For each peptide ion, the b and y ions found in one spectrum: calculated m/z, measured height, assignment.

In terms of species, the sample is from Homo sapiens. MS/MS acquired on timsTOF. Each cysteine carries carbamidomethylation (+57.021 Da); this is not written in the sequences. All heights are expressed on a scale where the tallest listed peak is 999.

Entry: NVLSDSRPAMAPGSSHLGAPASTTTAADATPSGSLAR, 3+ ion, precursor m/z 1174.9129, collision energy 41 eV
687.378 392 y7
788.426 773 y8
859.463 583 y9
860.925 797 b17(2+)
924.955 999 b19(2+)
1191.088 939 y26(2+)
1332.638 844 b28(2+)

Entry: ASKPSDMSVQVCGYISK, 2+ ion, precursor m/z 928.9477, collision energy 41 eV
234.145 999 y2
347.229 378 y3
510.292 475 y4
826.413 330 y7
903.424 650 b9

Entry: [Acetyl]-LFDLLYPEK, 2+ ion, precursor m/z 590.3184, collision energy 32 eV
418.197 802 b3
531.281 520 b4
536.271 760 y4
644.365 485 b5
649.356 415 y5
762.440 457 y6
877.467 999 y7

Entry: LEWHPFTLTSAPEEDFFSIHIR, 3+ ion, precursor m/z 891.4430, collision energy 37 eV
243.134 235 b2
288.203 323 y2
313.193 302 y5(2+)
386.727 305 y6(2+)
425.262 270 y3
429.213 256 b3
460.261 371 y7(2+)
517.775 279 y8(2+)
538.346 134 y4
563.290 173 b9(2+)
566.272 358 b4
582.296 275 y9(2+)
606.806 332 b10(2+)
625.378 238 y5
642.325 395 b11(2+)
646.817 208 y10(2+)
690.851 261 b12(2+)
695.344 999 y11(2+)
730.862 480 y12(2+)
755.372 251 b13(2+)
772.446 595 y6
774.378 215 y13(2+)
810.393 120 b6
819.894 182 b14(2+)
824.902 148 y14(2+)
877.407 125 b15(2+)
881.444 164 y15(2+)
911.441 291 b7
919.515 97 y7
931.968 233 y16(2+)
1024.475 143 b17(2+)
1024.525 122 b8
1034.542 392 y8
1054.028 415 y18(2+)
1067.991 217 b18(2+)
1122.558 238 y19(2+)
1125.573 203 b9
1163.584 141 y9
1193.063 279 b20(2+)
1212.605 120 b10
1215.598 191 y20(2+)
1283.642 302 b11
1292.627 157 y10
1389.680 92 y11
1547.749 106 y13
1638.780 210 b14